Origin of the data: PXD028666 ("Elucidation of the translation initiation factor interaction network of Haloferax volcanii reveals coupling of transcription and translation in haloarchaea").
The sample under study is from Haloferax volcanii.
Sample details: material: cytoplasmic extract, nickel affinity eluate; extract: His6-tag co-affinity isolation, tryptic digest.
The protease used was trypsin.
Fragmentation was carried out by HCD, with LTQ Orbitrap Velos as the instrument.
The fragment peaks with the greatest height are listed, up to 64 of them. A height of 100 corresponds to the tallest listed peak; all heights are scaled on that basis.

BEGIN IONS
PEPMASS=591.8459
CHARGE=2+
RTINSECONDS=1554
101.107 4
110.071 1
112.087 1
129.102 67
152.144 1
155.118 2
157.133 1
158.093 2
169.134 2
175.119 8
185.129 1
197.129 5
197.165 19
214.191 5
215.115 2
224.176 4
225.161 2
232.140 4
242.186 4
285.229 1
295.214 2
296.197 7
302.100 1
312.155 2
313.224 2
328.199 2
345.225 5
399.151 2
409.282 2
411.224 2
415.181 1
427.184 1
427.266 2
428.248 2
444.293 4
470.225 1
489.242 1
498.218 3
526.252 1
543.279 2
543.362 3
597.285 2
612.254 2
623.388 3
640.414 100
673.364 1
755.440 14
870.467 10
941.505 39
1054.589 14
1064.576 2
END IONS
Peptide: KLDEIAPAGLR - 0.75
Neutral mass: 1181.677 Da
Ion assignments:
mz,ion
101.107,a1
112.087,imm R-NH3
158.093,y1-NH3
175.119,y1
214.191,a2
224.176,b2-H2O
225.161,b2-NH3
242.186,b2
328.199,y3-NH3
345.225,y3
411.224,b8-NH3++
941.505,y9
1054.589,y10